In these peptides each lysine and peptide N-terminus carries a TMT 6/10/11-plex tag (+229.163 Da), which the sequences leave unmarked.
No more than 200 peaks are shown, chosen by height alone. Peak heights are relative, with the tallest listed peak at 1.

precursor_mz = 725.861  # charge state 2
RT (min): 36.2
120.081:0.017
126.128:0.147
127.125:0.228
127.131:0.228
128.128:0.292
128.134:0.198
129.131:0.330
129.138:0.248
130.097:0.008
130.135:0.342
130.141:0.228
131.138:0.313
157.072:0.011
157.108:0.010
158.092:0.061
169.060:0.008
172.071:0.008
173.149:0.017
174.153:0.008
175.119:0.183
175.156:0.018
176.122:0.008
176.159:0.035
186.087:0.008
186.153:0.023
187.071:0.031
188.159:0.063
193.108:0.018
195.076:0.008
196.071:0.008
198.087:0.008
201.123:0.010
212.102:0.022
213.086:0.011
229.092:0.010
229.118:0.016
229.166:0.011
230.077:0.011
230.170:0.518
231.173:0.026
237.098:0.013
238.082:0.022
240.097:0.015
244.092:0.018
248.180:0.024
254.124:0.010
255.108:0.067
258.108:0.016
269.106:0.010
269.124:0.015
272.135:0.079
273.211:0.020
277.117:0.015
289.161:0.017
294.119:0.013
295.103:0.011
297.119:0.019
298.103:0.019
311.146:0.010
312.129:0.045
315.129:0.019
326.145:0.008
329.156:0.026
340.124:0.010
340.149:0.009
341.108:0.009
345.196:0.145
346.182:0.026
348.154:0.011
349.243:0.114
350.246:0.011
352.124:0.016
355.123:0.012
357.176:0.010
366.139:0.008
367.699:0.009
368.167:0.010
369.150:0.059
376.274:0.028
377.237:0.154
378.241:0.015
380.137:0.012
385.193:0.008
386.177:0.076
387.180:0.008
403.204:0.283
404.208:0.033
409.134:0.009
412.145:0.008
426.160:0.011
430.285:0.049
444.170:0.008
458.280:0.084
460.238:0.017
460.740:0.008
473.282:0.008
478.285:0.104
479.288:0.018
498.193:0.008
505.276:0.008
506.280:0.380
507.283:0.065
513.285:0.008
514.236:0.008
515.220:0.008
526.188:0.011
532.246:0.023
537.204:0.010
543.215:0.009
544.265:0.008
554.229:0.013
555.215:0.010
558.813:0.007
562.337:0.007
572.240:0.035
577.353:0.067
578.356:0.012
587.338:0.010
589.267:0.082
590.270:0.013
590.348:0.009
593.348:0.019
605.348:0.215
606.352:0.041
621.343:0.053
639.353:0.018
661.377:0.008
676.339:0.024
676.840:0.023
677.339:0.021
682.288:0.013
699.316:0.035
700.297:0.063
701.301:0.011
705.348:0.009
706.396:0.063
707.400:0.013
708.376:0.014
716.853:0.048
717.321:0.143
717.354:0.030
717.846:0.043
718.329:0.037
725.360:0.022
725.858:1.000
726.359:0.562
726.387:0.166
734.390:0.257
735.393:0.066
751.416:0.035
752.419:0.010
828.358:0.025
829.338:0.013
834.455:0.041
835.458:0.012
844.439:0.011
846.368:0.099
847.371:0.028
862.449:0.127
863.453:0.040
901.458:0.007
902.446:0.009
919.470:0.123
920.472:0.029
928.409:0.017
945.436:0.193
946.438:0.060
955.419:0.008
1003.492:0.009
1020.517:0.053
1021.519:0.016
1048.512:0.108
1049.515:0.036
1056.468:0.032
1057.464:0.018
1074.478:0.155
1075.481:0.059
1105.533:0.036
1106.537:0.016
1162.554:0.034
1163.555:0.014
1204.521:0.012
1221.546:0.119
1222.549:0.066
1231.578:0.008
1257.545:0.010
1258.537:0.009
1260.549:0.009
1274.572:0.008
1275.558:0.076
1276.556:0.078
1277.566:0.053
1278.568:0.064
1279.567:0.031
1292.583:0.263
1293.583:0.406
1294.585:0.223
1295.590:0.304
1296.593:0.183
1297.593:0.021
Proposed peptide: FEVEQGEGGNR, very strong
Share of listed intensity explained: 72% | Cleavages seen: 10 of 10 | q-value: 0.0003 | Protein's organism: Drosophila melanogaster
Identified fragments:
- y1, 175.119
- y2, 289.161
- y3, 346.182
- y4, 403.204
- y5, 532.246
- y6, 589.267
- y7, 717.321
- y8, 846.368
- y9, 945.436
- y10, 1074.478
- b1, 377.237
- b2, 506.280
- b3, 605.348
- b4, 734.390
- b5, 862.449
- b6, 919.470
- b7, 1048.512
- b8, 1105.533
- b9, 1162.554
- y1-H2O, 157.108
- y1-NH3, 158.092
- y2-NH3, 272.135
- y3-NH3, 329.156
- y4-H2O, 385.193
- y4-NH3, 386.177
- y5-H2O, 514.236
- y5-NH3, 515.220
- y6-NH3, 572.240
- y7-H2O, 699.316
- y7-NH3, 700.297
- y8-H2O, 828.358
- y8-NH3, 829.338
- y9-NH3, 928.409
- y10-H2O, 1056.468
- b3-H2O, 587.338
- b5-H2O, 844.439
- b6-H2O, 901.458
- b6-NH3, 902.446
- a1, 349.243
- a2, 478.285
- a3, 577.353
- a4, 706.396
- a5, 834.455
- a7, 1020.517
- p-H2O^2, 716.853
- p^2, 725.858
- internal GE-H2O, 169.060
- internal GN, 172.071
- internal QG, 186.087
- internal GE, 187.071
- internal EV-CO, 201.123
- internal GGN, 229.092
- internal EV, 229.118
- internal EQ-H2O, 240.097
- internal GEG, 244.092
- internal EQ, 258.108
- internal EQG-H2O, 297.119
- internal EQG, 315.129
- internal VEQ, 357.176
- internal EQGE, 444.170
- Imm-F, 120.081
- tag ion, 230.170
- tag reporter, 126.128
- tag reporter, 127.125
- tag reporter, 127.131
- tag reporter, 128.128
- tag reporter, 128.134
- tag reporter, 129.131
- tag reporter, 129.138
- tag reporter, 130.135
- tag reporter, 130.141
- tag reporter, 131.138
- y1 13C, 176.122
- tag ion 13C, 231.173
- a1 13C, 350.246
- b1 13C, 378.241
- y4-NH3 13C, 387.180
- y4 13C, 404.208
- a2 13C, 479.288
- b2 13C, 507.283
- a3 13C, 578.356
- y6 13C, 590.270
- b3 13C, 606.352
- y7-NH3 13C, 701.301
- a4 13C, 707.400
- p-H2O^2 13C, 717.354
- y7 13C, 718.329
- p^2 13C, 726.359
- b4 13C, 735.393
- a5 13C, 835.458
- y8 13C, 847.371
- b5 13C, 863.453
- b6 13C, 920.472
- y9 13C, 946.438
- a7 13C, 1021.519
- b7 13C, 1049.515
- y10-H2O 13C, 1057.464
- y10 13C, 1075.481
- b8 13C, 1106.537
- b9 13C, 1163.555

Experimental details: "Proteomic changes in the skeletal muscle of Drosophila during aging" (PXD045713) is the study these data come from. Organism: Drosophila melanogaster. Sample conditions: run type: fraction series; strain: w1118; material: thorax (skeletal muscle), male; mixed conditions: age 1 week and 8 weeks; fraction: 3. Protein cleavage by trypsin. Fragment spectra were generated by HCD and measured on Orbitrap Fusion.